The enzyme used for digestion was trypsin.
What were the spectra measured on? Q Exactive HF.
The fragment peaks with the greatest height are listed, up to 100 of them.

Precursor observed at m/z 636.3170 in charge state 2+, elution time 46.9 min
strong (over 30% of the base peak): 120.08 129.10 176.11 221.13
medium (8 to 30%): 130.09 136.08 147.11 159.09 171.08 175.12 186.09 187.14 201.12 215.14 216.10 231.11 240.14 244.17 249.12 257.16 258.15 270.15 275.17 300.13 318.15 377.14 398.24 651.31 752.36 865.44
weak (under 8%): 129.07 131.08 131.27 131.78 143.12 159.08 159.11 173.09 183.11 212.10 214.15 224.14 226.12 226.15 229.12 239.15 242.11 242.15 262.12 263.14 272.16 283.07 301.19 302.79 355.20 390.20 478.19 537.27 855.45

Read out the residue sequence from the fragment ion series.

Taking the precursor at m/z 636.3170 with its charge of 2+, we get a neutral mass of 1270.619 Da.

y series | from C-terminus | start H2O + H+ (19.018):
y1 147.11: +128.09 = K
y2 275.17: +128.06 = Q
y3 390.20: +115.03 = D
y4 537.27: +147.07 = F
y5 651.31: +114.04 = N
y6 752.36: +101.05 = T
y7 865.44: +113.08 = L/I
From the last y ion up to MH+: 406.19 = a gap of unknown composition

The steps fix <gap 406.19>LTNFDQK, where a mass stands for residues that they leave open. Leu and Ile weigh the same, so both are written L.

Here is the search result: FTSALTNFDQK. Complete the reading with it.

Gap 406.19 -> FTSA (406.185)
Peptide mass: 1270.619 Da (calculated).

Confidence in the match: very high, 99%
Peak assignments: 120.08 is F immonium; 129.10 is y1-H2O; 130.09 is y1-NH3; 147.11 is y1; 221.13 is a2; 231.11 is b2-H2O; 249.12 is b2; 257.16 is y2-H2O; 258.15 is y2-NH3; 272.16 is internal-SAL; 275.17 is y2; 318.15 is b3-H2O; 377.14 is internal-NFD; 390.20 is y3; 478.19 is internal-TNFD; 537.27 is y4; 651.31 is y5; 752.36 is y6; 865.44 is y7